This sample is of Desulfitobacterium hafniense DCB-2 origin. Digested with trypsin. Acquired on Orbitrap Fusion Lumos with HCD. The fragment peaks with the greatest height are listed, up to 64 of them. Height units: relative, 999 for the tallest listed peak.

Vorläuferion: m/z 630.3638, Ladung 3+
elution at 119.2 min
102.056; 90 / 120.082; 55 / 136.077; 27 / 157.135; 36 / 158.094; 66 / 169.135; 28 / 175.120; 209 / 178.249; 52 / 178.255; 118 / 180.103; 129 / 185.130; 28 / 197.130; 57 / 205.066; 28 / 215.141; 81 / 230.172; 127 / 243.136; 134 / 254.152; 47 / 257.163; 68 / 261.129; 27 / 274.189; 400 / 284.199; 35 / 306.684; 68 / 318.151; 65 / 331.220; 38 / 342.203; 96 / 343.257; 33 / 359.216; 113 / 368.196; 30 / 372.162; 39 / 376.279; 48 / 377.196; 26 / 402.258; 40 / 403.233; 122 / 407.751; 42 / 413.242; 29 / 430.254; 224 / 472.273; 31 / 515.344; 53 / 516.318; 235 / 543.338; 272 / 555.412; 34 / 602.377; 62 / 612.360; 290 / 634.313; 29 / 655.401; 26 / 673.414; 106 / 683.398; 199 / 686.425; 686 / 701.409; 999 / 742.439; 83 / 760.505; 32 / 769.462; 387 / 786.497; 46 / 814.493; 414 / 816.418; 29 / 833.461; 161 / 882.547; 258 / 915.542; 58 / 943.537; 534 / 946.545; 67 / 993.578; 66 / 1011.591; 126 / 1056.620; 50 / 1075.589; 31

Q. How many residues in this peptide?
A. Residues: 15.

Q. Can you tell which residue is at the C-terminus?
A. R = arginine.

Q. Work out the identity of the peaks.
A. 175.120 (y1 +R), 274.189 (y2 +V), 403.233 (y3 +E), 516.318 (y4 +L), 686.425 (y6 +GL), 833.461 (y7 +M(ox)), 946.545 (y8 +L), 1075.589 (y9 +E), 359.216 (b1 +(tmt)-E), 430.254 (b2 +A), 543.338 (b3 +L), 701.409 (b5 +SA), 814.493 (b6 +L), 943.537 (b7 +E), 1056.620 (b8 +L), 158.094 (y1-NH3), 257.163 (y2-NH3), 769.462 (y7-CH4SO), 882.547 (y8-CH4SO), 1011.591 (y9-CH4SO), 612.360 (b4-H2O), 683.398 (b5-H2O), 331.220 (a1), 402.258 (a2), 515.344 (a3), 673.414 (a5), 786.497 (a6), 915.542 (a7), 157.135 (internal-AL-CO), 185.130 (internal-AL), 205.066 (internal-M(ox)G), 215.141 (internal-LE-CO), 243.136 (internal-LE), 261.129 (internal-LM(ox)), 284.199 (internal-GLL), 318.151 (internal-LM(ox)G), 342.203 (internal-LEV), 413.242 (internal-GLLE), 102.056 (imm. E), 230.172 (intact tag)

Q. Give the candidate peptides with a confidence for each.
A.
1) (tmt)-EALSALELM(ox)GLLEVR (confidence 99%)

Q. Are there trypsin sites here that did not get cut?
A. None were missed.